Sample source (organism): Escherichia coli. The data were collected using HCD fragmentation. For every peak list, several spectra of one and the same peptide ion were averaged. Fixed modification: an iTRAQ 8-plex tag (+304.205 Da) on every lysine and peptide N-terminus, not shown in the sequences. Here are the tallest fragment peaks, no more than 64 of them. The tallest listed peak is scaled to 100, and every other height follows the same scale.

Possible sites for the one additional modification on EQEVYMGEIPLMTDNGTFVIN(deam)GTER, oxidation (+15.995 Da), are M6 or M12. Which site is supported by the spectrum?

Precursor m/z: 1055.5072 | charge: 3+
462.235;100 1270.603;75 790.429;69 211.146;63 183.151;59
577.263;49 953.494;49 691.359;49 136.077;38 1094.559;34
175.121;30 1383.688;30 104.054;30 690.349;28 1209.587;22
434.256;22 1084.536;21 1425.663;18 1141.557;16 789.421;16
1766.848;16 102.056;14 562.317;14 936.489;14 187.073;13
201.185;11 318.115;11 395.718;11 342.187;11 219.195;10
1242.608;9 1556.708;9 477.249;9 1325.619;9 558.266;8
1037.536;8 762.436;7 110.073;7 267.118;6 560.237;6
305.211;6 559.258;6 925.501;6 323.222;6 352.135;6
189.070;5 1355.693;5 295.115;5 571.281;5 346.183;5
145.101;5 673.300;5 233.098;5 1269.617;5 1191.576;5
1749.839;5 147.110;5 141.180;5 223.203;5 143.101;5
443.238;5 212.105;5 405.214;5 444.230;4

Localized to M12: EQEVYMGEIPLM(ox)TDNGTFVIN(deam)GTER. b6 at 1084.536, b8 at 1270.603 and b9 at 1383.688 will fit M12 but will not fit M6.

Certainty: 99%
Fragment ions: 102.056 (Imm-E) | 104.054 (Imm-M) | 136.077 (Imm-Y) | 175.121 (y1) | 183.151 (IP-CO internal) | 187.073 (GE internal) | 189.070 (MG internal) | 211.146 (IP internal) | 267.118 (YM-CO internal) | 295.115 (YM internal) | 305.211 (intact tag) | 318.115 (MGE internal) | 352.135 (YMG internal) | 405.214 (y3) | 434.256 (b1) | 444.230 (y4-H2O) | 462.235 (y4) | 559.258 (y5-H2O) | 560.237 (y5-NH3) | 562.317 (b2) | 577.263 (y5) | 690.349 (y6) | 691.359 (b3) | 762.436 (a4) | 789.421 (y7) | 790.429 (b4) | 925.501 (a5) | 936.489 (y8) | 953.494 (b5) | 1037.536 (y9) | 1084.536 (b6) | 1094.559 (y10) | 1141.557 (b7) | 1191.576 (y11-NH3) | 1242.608 (a8) | 1270.603 (b8) | 1355.693 (a9) | 1383.688 (b9)